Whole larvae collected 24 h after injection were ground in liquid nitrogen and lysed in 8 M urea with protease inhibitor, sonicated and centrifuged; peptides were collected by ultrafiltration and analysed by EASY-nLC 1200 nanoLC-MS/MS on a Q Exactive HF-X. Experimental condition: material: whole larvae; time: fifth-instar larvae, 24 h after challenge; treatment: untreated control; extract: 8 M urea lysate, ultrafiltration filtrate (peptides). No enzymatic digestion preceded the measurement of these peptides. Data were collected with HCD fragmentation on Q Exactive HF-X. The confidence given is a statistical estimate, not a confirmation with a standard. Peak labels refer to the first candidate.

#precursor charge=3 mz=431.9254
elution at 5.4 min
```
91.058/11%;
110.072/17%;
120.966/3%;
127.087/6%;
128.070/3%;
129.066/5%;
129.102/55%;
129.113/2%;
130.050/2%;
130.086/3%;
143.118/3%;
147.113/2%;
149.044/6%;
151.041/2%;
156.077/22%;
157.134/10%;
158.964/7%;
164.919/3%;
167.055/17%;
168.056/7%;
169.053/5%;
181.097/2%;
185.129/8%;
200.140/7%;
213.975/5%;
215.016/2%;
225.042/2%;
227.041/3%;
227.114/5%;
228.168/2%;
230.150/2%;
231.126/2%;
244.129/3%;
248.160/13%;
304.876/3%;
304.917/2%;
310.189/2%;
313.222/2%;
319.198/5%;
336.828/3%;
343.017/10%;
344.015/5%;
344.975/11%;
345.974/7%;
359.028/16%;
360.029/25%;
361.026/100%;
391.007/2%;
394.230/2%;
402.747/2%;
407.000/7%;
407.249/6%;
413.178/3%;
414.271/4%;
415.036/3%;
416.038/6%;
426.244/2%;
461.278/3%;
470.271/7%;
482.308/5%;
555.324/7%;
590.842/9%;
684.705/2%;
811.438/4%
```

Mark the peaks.
156.08 -> y1 | 227.11 -> y2 | 426.24 -> y4 | 811.44 -> y7 | 470.27 -> y8++ | 555.32 -> y10++ | 590.84 -> y11++ | 394.23 -> y11+++ | 185.13 -> b2 | 461.28 -> b9-H2O++ | 157.13 -> a2 | 228.17 -> a3 | 110.07 -> imm H

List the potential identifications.
IAAVKKQEAKAH - 0.99